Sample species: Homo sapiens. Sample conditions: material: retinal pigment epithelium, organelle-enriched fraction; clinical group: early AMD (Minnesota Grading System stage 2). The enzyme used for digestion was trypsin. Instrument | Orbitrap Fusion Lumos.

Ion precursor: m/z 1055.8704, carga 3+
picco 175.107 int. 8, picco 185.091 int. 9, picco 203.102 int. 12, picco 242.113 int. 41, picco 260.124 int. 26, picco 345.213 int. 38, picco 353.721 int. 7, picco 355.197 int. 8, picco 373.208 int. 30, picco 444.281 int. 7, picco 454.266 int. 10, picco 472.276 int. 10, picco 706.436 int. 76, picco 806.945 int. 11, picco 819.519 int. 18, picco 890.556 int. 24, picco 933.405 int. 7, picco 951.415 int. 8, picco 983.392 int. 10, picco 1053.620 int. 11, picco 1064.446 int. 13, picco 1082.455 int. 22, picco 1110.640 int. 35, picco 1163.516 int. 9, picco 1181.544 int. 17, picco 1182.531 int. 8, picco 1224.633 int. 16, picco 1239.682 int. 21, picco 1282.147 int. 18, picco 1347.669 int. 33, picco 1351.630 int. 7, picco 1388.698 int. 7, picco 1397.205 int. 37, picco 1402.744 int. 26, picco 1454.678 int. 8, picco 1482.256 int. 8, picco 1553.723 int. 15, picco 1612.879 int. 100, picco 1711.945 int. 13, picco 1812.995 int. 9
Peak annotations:
  706.44 y6
  353.72 y6²⁺
  819.52 y7
  890.56 y8
  1053.62 y9
  1110.64 y10
  1239.68 y11
  1402.74 y12
  1612.88 y14
  806.95 y14²⁺
  1711.95 y15
  1813.00 y16
  1224.63 y23²⁺
  1282.15 y24²⁺
  1397.21 y26²⁺
  1482.26 y28²⁺
  203.10 b2
  260.12 b3
  373.21 b4
  472.28 b5
  1553.72 b16
  1388.70 y26-NH3²⁺
  185.09 b2-H2O
  242.11 b3-H2O
  355.20 b4-H2O
  454.27 b5-H2O
  175.11 a2
  345.21 a4
  444.28 a5
Peptide: TTGIVMDSGD(-18.01)GVTHTVPIYEGYALPHAILR
ID confidence: tentative
Also possible: TTGIVMDSGDGVT(-18.01)HTVPIYEGYALPHAILR, speculative; TTGIVMDS(-18.01)GDGVTHTVPIYEGYALPHAILR, speculative
The site of the modification is ambiguous.